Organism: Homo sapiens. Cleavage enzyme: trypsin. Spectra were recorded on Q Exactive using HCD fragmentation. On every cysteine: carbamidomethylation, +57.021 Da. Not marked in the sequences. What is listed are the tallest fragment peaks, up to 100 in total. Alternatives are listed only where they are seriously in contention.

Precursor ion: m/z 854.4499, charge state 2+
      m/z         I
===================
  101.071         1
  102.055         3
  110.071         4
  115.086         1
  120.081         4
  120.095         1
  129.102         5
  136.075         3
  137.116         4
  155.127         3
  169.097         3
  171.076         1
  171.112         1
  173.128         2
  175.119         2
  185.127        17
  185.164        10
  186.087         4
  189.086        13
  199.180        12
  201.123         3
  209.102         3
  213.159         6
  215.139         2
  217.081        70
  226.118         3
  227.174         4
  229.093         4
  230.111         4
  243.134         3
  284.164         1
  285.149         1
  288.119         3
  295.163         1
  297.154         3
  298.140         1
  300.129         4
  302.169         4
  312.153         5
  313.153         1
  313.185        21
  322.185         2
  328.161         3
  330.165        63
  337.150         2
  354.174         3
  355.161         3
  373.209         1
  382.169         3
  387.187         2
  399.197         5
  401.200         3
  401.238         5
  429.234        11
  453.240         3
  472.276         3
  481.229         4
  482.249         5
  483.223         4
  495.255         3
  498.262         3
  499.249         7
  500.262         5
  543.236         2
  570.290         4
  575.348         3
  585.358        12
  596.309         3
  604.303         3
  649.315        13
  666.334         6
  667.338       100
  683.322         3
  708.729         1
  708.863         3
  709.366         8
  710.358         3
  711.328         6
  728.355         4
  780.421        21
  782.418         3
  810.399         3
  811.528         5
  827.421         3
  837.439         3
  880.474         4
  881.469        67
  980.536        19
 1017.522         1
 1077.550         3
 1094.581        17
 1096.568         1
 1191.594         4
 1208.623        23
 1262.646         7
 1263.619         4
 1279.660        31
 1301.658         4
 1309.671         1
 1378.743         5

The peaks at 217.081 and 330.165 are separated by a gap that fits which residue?
The two peaks differ by 113.084; this matches leucine or isoleucine (L/I), residue mass 113.084.

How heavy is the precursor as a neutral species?
Taking the proton mass 1.00728 off the m/z and then multiplying by 2 gives 1706.885 Da.

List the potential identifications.
SELVANNVTLPAGEQR[Label:13C(6)15N(4)], confident

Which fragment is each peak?
immonium Q = 101.071, immonium E = 102.055, int PA = 169.097, int VA = 171.112, int VT-CO = 173.128, y1 = 185.127, int LV-CO = 185.164, int AN = 186.087, a2 = 189.086, int VT = 201.123, int LV = 213.159, int TL = 215.139, b2 = 217.081, int PAG = 226.118, int NN = 229.093, int EL = 243.134, int ANN = 300.129, a3 = 302.169, b3-H2O = 312.153, y2 = 313.185, int NNV = 328.161, b3 = 330.165, int PAGE = 355.161, int VANN = 399.197, a4 = 401.238, b4 = 429.234, y4 = 499.249, y5 = 570.290, y6 = 667.338, b7-NH3 = 711.328, b7 = 728.355, y7 = 780.421, b8-NH3 = 810.399, b8 = 827.421, y8 = 881.469, y9 = 980.536, y10-NH3 = 1077.550, y10 = 1094.581, y11-NH3 = 1191.594, y11 = 1208.623, y12 = 1279.660

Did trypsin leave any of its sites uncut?
Zero missed sites.

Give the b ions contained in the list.
b2, b3, b4, b7 and b8.